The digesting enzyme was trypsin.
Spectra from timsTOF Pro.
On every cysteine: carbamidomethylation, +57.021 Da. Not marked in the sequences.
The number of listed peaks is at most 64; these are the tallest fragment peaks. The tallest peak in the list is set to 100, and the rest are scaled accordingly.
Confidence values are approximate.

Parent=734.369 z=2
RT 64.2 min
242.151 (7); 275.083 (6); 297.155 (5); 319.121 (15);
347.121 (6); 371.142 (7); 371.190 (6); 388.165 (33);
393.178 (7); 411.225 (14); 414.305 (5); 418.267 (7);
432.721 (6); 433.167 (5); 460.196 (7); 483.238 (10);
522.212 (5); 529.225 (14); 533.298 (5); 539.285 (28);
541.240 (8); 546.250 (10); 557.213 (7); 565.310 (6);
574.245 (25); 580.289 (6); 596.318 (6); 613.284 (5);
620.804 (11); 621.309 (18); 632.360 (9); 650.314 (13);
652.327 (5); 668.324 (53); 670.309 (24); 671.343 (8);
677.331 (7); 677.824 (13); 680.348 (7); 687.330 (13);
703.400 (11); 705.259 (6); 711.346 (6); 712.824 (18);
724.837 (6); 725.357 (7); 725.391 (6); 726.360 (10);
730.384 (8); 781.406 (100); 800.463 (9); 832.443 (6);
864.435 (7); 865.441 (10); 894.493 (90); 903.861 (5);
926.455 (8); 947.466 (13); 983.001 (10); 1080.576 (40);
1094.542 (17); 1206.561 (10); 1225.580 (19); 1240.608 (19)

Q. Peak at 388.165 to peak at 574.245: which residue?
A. It works out to 186.080, which fits tryptophan (W) (residue mass 186.079).

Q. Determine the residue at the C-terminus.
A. Lysine (K)

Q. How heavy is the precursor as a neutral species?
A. Applying (m/z − 1.00728) × 2 yields 1466.723 Da.

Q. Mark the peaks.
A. 275.083 = NC internal; 371.142 = b(3)-NH3; 371.190 = LEQ internal; 388.165 = b(3); 393.178 = QYT internal; 411.225 = y(3); 539.285 = y(4); 546.250 = a(4); 557.213 = b(4)-NH3; 574.245 = b(4); 620.804 = y(9)^2+; 650.314 = y(5)-H2O; 668.324 = y(5); 670.309 = b(5)-NH3; 677.824 = y(10)^2+; 687.330 = b(5); 725.357 = prec-H2O^2+; 781.406 = y(6); 894.493 = y(7); 1080.576 = y(8); 1240.608 = y(9)

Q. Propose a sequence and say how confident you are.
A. INCWLLEQYTK
Confidence: high

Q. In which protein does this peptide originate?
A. glycogenin glucosyltransferase (OKA104_LOCUS25510, A0A814W008, Adineta steineri), residues 87 to 97 (not unique: other genes encoding it, 5).

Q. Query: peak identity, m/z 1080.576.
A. Peak at m/z 1080.576, assigned y(8): the last 8 residues (WLLEQYTK), charge 1+.

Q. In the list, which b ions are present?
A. b3, b4 and b5.